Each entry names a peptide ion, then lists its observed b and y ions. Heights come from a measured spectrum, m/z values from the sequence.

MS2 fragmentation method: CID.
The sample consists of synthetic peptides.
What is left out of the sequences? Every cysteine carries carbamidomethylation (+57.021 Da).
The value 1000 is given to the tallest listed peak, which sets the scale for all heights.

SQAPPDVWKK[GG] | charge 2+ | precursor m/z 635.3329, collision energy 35
```text
216.098: 140 <b2>
261.156: 60 <y1>
287.135: 200 <b3>
384.188: 20 <b4>
389.251: 60 <y2>
443.743: 30 <y6(2+)>
492.269: 1000 <y7(2+)>
505.259: 10 <b9(2+)>
527.788: 330 <y8(2+)>
575.330: 130 <y3>
591.817: 20 <y9(2+)>
596.267: 40 <b6>
674.398: 70 <y4>
695.336: 90 <b7>
789.425: 20 <y5>
881.415: 50 <b8>
886.478: 110 <y6>
983.531: 630 <y7>
1009.510: 50 <b9>
1054.568: 200 <y8>
```

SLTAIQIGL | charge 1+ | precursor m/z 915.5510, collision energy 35
```text
373.208: 30 <b4>
430.266: 130 <y4>
486.292: 130 <b5>
543.350: 40 <y5>
614.387: 300 <y6>
715.435: 40 <y7>
727.435: 1000 <b7>
784.456: 280 <b8>
```

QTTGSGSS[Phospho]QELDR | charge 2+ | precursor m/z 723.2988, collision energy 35
```text
230.114: 120 <b2>
290.146: 750 <y2>
331.161: 20 <b3>
388.183: 130 <b4>
403.230: 610 <y3>
457.684: 390 <y7(2+)>
475.215: 80 <b5>
486.195: 40 <y8(2+)>
529.711: 230 <y9(2+)>
532.273: 610 <y4>
558.222: 670 <y10(2+)>
608.746: 980 <y11(2+)>
619.268: 50 <b7>
659.270: 320 <y12(2+)>
660.331: 360 <y5>
786.267: 50 <b8>
827.329: 400 <y6>
914.325: 330 <b9>
971.383: 1000 <y8>
1043.368: 70 <b10>
1058.415: 330 <y9>
1115.437: 220 <y10>
1156.452: 60 <b11>
1216.484: 340 <y11>
1271.479: 100 <b12>
```

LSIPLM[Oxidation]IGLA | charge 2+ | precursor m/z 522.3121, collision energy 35
```text
314.207: 111 <b3>
373.245: 555 <y4>
671.380: 444 <b6>
730.417: 1000 <y7>
784.464: 222 <b7>
841.485: 222 <b8>
843.501: 222 <y8>
954.569: 111 <b9>
```

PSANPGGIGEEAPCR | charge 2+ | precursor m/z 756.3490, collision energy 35
```text
256.129: 30 <b3>
335.150: 20 <y2>
370.172: 260 <b4>
432.202: 250 <y3>
466.219: 10 <y8(2+)>
467.225: 30 <b5>
494.729: 20 <y9(2+)>
503.239: 220 <y4>
523.240: 10 <y10(2+)>
524.246: 10 <b6>
571.767: 330 <y11(2+)>
581.268: 30 <b7>
628.788: 150 <y12(2+)>
632.282: 130 <y5>
664.307: 100 <y13(2+)>
694.352: 170 <b8>
707.823: 30 <y14(2+)>
818.346: 540 <y7>
880.416: 60 <b10>
931.430: 100 <y8>
988.452: 130 <y9>
1009.458: 100 <b11>
1045.473: 110 <y10>
1080.496: 130 <b12>
1142.526: 1000 <y11>
1177.548: 10 <b13>
1256.569: 90 <y12>
1327.606: 50 <y13>
1337.579: 20 <b14>
1414.638: 20 <y14>
```

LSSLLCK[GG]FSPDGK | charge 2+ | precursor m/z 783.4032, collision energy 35
```text
288.155: 60 <b3>
319.161: 90 <y3>
401.239: 100 <b4>
416.214: 800 <y4>
446.730: 30 <y7(2+)>
503.246: 740 <y5>
514.324: 100 <b5>
526.745: 90 <y8(2+)>
532.284: 30 <b8(2+)>
575.800: 10 <b9(2+)>
583.287: 170 <y9(2+)>
639.829: 150 <y10(2+)>
650.314: 520 <y6>
674.354: 210 <b6>
681.840: 20 <b11(2+)>
683.345: 650 <y11(2+)>
710.350: 30 <b12(2+)>
726.861: 700 <y12(2+)>
892.452: 360 <y7>
916.492: 240 <b7>
1052.483: 1000 <y8>
1063.560: 490 <b8>
1150.593: 600 <b9>
1165.567: 440 <y9>
1247.645: 30 <b10>
1278.651: 50 <y10>
1362.672: 170 <b11>
1365.683: 40 <y11>
1419.694: 50 <b12>
```

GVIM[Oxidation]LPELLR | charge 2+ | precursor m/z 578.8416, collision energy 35
```text
175.119: 20 <y1>
270.181: 80 <b3>
288.203: 50 <y2>
401.287: 20 <y3>
417.217: 180 <b4>
444.255: 60 <y7(2+)>
500.797: 1000 <y8(2+)>
530.330: 530 <y4>
627.382: 860 <y5>
740.466: 300 <y6>
756.396: 10 <b7>
869.480: 50 <b8>
887.502: 280 <y7>
982.564: 80 <b9>
1000.586: 30 <y8>
```

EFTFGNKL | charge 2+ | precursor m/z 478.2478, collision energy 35
```text
260.197: 200 <y2>
277.118: 90 <b2>
289.668: 20 <y5(2+)>
340.192: 200 <y6(2+)>
374.240: 90 <y3>
378.166: 40 <b3>
412.701: 90 <b7(2+)>
431.261: 1000 <y4>
525.234: 20 <b4>
578.330: 480 <y5>
582.256: 10 <b5>
679.377: 420 <y6>
696.299: 20 <b6>
824.394: 80 <b7>
826.446: 30 <y7>
```

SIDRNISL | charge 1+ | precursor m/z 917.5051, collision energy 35
```text
472.251: 220 <b4>
586.294: 180 <b5>
602.362: 1000 <y5>
699.378: 140 <b6>
717.389: 80 <y6>
786.410: 300 <b7>
830.473: 20 <y7>
```